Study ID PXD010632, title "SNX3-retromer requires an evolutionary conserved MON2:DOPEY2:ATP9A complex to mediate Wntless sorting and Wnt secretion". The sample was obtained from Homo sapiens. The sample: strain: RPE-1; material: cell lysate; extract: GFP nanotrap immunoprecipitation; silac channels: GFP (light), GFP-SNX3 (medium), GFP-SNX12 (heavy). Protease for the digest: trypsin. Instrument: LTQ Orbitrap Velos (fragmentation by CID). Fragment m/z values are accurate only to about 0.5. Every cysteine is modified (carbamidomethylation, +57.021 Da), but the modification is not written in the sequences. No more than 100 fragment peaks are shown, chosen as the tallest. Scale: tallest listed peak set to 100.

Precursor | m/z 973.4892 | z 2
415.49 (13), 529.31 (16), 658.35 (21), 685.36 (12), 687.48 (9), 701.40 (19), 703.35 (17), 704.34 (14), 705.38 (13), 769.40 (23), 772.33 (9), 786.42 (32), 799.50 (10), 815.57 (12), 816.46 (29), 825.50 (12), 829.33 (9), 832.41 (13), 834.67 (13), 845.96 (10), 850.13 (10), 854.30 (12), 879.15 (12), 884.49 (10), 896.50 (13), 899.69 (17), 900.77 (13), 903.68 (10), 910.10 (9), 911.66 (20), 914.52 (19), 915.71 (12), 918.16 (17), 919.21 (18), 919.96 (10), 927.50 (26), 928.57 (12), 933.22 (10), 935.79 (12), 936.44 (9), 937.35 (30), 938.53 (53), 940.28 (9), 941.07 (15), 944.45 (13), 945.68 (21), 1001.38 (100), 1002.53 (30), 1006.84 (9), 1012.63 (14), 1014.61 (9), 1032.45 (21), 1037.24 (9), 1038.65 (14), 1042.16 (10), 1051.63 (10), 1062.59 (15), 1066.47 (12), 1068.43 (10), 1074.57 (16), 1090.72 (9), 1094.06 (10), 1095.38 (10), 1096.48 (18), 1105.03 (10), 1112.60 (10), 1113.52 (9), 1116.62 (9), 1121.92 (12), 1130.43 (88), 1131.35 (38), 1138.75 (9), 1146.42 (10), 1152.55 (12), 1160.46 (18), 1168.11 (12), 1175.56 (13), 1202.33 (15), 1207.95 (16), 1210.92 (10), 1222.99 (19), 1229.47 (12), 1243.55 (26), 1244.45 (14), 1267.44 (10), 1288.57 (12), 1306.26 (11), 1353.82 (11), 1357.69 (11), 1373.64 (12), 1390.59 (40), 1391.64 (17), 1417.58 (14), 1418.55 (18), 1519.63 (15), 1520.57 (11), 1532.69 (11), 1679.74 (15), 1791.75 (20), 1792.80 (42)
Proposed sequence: AELLEFLESQQENM(ox)IK(+8) (prob. 0.99)
Matched intensity: 39%
Backbone bonds with an ion: 10 of 15
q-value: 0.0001
Protein match: DnaJ homolog subfamily C member 13 (DNAJC13, O75165)
Precursor neutral mass: 1944.964 Da
Annotated peaks:
529.31  y4
658.35  y5 +E
786.42  y6 +Q
914.52  y7 +Q
1001.38  y8 +S
1130.43  y9 +E
1243.55  y10 +L
1390.59  y11 +F
1519.63  y12 +E
703.35  b6
816.46  b7 +L
1032.45  b9 +ES
1160.46  b10 +Q
1288.57  b11 +Q
1417.58  b12 +E
1791.75  b15 +NM(ox)I
685.36  b6-H2O
927.50  b8-H2O
915.71  y7 M+1
928.57  b8-H2O M+1
1002.53  y8 M+1
1131.35  y9 M+1
1244.45  y10 M+1
1391.64  y11 M+1
1520.57  y12 M+1